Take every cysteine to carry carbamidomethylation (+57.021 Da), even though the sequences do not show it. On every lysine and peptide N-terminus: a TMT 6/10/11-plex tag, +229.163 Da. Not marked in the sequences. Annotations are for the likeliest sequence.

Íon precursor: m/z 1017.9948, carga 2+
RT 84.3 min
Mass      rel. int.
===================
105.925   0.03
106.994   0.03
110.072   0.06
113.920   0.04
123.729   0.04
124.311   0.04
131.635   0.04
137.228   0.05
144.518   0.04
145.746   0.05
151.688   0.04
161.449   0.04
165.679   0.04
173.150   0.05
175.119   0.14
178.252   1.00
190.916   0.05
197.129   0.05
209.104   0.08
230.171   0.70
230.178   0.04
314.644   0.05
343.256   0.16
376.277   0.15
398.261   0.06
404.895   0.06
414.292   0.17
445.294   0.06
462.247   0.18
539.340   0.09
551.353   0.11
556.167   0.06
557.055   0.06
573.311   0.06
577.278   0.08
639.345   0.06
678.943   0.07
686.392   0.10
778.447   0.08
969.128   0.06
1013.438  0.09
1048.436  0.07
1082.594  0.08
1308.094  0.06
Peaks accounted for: imm H at 110.072; y1 at 175.119; tag ion at 230.171; b1 at 343.256; b2 at 414.292; y3 at 462.247; b3 at 551.353; y4 at 577.278; y8 at 1013.438
Likeliest peptide: LAHLGGEDFSSDDTWR
Conf.: 90%
Elemental formula: C86[13C]4H132N23[15N]O30
Calculated mass: 2033.9646 Da
Explained intensity: 36%
Species: Desulfitobacterium hafniense
Neutral mass: 2033.975 Da
Order not fixed by the main ion series: L4-D8, F9-D12, T14-W15

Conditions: Sample source (organism): Desulfitobacterium hafniense DCB-2. The sample: strain: DCB-2; material: cells; extract: OFF-Gel peptide fraction; fraction: 01. Digested with trypsin. The instrument in this experiment was Orbitrap Fusion Lumos; ions were fragmented by HCD.